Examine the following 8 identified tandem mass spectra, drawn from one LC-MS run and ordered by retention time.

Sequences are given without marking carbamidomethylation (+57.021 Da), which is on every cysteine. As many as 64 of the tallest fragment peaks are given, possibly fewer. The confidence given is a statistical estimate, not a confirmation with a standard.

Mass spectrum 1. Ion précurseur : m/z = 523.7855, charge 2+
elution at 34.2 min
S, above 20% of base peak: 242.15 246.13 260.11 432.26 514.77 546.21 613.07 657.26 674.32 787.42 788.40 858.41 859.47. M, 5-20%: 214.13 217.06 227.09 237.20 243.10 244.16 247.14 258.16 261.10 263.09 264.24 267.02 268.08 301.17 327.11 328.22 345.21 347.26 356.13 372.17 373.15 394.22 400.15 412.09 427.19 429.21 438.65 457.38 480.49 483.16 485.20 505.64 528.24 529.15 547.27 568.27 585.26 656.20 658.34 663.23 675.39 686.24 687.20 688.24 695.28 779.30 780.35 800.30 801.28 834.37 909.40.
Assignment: STAIQNWVK (0.99)
Assigned peaks: {"b3-H2O": 242.15, "y2": 246.13, "b3": 260.11, "a4": 345.21, "b4-NH3": 356.13, "b4": 373.15, "y6++": 394.22, "y3": 432.26, "b5-H2O": 483.16, "precursor-H2O++": 514.77, "y4": 546.21, "y4 isotope": 547.27, "y5-NH3": 657.26, "y5-NH3 isotope": 658.34, "y5": 674.32, "y5 isotope": 675.39, "y6": 787.42, "y6 isotope": 788.40, "y7": 858.41, "y7 isotope": 859.47}

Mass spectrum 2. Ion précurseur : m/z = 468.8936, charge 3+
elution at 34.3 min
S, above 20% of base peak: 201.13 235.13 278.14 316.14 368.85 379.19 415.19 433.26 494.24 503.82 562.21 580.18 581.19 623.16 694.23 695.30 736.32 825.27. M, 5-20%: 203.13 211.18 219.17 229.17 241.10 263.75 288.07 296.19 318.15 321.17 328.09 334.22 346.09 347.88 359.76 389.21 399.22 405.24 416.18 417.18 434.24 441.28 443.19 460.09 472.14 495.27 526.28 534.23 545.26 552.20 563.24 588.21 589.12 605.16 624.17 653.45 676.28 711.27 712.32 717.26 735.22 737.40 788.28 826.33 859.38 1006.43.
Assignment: HPVVFMAEDTMK (0.99)
Assigned peaks: {"b2": 235.13, "y2": 278.14, "b3-H2O": 316.14, "b3": 334.22, "y6++": 347.88, "y3": 379.19, "a4": 405.24, "b4-H2O": 415.19, "b4-H2O isotope": 416.18, "b4": 433.26, "b4 isotope": 434.24, "y4": 494.24, "y4 isotope": 495.27, "b5": 580.18, "b5 isotope": 581.19, "y5": 623.16, "y5 isotope": 624.17, "y6-H2O": 676.28, "y6": 694.23, "y6 isotope": 695.30, "b6": 711.27, "b6 isotope": 712.32, "y7": 825.27, "y7 isotope": 826.33}

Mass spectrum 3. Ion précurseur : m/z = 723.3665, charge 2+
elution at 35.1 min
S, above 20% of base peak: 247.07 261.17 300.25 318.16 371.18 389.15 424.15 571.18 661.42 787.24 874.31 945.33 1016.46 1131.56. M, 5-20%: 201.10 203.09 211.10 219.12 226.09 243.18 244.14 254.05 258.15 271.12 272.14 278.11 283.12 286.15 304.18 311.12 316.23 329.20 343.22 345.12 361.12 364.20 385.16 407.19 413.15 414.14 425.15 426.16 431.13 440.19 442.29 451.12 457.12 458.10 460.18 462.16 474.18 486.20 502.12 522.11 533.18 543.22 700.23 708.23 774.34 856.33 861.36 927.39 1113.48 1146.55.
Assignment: DALADVSIGAAGSNGK (0.90)
Assigned peaks: {"b3 or y3-H2O": 300.25, "y3": 318.16, "a4": 343.22, "b4": 371.18, "y10++": 431.13, "y5": 462.16, "b5": 486.20, "y6": 533.18, "y8": 661.42, "y9": 774.34, "y10": 861.36, "y13": 1146.55}

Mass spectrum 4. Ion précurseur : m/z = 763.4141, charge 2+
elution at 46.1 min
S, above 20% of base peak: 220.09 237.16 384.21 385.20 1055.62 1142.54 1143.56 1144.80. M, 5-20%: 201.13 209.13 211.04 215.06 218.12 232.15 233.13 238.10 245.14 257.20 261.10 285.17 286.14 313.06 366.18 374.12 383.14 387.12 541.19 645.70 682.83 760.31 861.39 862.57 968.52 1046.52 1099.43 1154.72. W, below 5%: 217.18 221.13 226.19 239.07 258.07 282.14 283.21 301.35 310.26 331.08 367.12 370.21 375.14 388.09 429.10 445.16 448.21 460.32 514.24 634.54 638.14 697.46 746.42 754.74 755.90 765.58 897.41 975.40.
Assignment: VHFPALTPLYPDR (0.90)
Assigned peaks: {"a2": 209.13, "b2-NH3": 220.09, "b2": 237.16, "b3-H2O": 366.18, "y3-NH3": 370.21, "b3": 384.21, "b3 isotope": 385.20, "y3": 387.12, "y6": 760.31, "y7": 861.39, "y10": 1142.54}

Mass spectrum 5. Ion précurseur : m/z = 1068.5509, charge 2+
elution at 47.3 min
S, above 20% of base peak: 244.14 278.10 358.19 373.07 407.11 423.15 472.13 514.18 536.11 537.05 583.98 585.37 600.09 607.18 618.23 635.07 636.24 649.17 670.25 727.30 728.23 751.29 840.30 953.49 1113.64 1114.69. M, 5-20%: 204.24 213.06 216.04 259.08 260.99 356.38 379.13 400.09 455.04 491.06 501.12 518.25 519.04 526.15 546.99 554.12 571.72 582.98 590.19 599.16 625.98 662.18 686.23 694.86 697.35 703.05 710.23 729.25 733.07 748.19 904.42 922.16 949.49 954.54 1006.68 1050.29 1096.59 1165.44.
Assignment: YNEEVIQFCLIGRPNVGK (0.99)
Assigned peaks: {"b2-NH3": 260.99, "b2": 278.10, "a3": 379.13, "y4-NH3": 400.09, "b3": 407.11, "y5": 514.18, "b4-NH3": 519.04, "b4": 536.11, "b4 isotope": 537.05, "a5": 607.18, "b5-NH3": 618.23, "b5": 635.07, "b5 isotope": 636.24, "y6": 670.25, "y12++": 694.86, "y7-NH3": 710.23, "y7": 727.30, "y7 isotope": 728.23, "b6": 748.19, "y13++": 751.29, "y8": 840.30, "y9": 953.49, "y9 isotope": 954.54, "y10": 1113.64, "y10 isotope": 1114.69, "b9-H2O": 1165.44}

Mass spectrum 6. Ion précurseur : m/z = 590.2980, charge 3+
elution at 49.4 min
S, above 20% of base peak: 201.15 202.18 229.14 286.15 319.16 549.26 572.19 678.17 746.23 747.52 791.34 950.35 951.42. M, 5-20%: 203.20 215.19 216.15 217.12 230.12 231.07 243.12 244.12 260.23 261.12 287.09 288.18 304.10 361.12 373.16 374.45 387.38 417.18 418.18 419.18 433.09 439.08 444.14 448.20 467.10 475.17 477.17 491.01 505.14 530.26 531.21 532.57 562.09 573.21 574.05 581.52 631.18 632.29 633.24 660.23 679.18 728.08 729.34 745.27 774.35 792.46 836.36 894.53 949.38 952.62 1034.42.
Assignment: NGFVSTEGWLETSTLK (0.99)
Assigned peaks: {"y2-NH3": 243.12, "y2": 260.23, "b3": 319.16, "y3": 361.12, "y4": 448.20, "b5": 505.14, "y5-H2O": 531.21, "y5": 549.26, "y6": 678.17, "y6 isotope": 679.18, "b14-H2O++": 746.23, "y7": 791.34, "y9": 1034.42}

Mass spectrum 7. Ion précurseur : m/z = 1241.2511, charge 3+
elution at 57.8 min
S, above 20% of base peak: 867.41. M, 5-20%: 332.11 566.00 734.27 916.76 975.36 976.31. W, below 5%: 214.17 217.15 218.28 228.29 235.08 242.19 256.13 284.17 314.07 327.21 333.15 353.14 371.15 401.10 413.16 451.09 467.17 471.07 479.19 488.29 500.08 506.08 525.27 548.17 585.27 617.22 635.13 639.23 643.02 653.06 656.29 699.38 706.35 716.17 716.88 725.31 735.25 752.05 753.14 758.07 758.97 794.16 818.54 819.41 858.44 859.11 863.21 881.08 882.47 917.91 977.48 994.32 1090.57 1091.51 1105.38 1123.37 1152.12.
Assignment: DTDFSSVELQIANGSVNIVPWEDDDIRAECQAK (0.98)
Assigned peaks: {"b3": 332.11, "y4": 506.08, "b5": 566.00, "b6": 653.06, "b7": 752.05, "b7 isotope": 753.14, "b8-H2O": 863.21, "y23+++": 867.41, "y15++": 916.76, "y8": 975.36, "b9-H2O": 976.31, "b9-H2O isotope": 977.48, "b9": 994.32, "b10-NH3": 1105.38}

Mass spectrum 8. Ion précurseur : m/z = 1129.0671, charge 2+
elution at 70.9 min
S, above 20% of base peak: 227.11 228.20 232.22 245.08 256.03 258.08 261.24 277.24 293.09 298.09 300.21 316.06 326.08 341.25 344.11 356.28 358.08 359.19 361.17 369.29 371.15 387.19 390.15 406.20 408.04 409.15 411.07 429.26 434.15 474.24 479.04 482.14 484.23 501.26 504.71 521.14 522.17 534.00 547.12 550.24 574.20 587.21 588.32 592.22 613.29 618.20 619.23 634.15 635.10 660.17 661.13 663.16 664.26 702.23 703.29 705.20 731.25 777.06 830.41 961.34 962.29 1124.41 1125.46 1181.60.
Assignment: LLYEDAAPFLYMQDLIEGR (0.99)
Assigned peaks: {"b2": 227.11, "y2": 232.22, "y3-NH3": 344.11, "y3": 361.17, "b3": 390.15, "y4": 474.24, "b4-H2O": 501.26, "y5": 587.21, "y5 isotope": 588.32, "b5": 634.15, "y6": 702.23, "b6": 705.20, "y13++": 777.06, "y7": 830.41, "y8": 961.34, "y8 isotope": 962.29, "y9": 1124.41, "y9 isotope": 1125.46}

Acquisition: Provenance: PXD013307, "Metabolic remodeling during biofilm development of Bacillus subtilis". The sample was sourced from Bacillus subtilis subsp. subtilis NCIB 3610 = ATCC 6051 = DSM 10. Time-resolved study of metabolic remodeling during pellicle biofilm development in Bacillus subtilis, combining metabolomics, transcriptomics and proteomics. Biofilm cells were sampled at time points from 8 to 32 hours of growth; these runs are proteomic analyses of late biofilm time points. Cell pellets lysed in 6 M guanidine HCl with heating, methanol precipitation, reduction/alkylation (TCEP/CAA) in urea, overnight trypsin digestion, Strata-X desalting; peptides analysed by nanoLC-MS/MS on Orbitrap instruments. Recorded for this sample: strain: NCIB 3610; material: pellicle biofilm cells; time: 28 h. Proteins were digested with trypsin. Fragmentation technique: HCD. Fragment masses are of low resolution, good to about 0.5 m/z.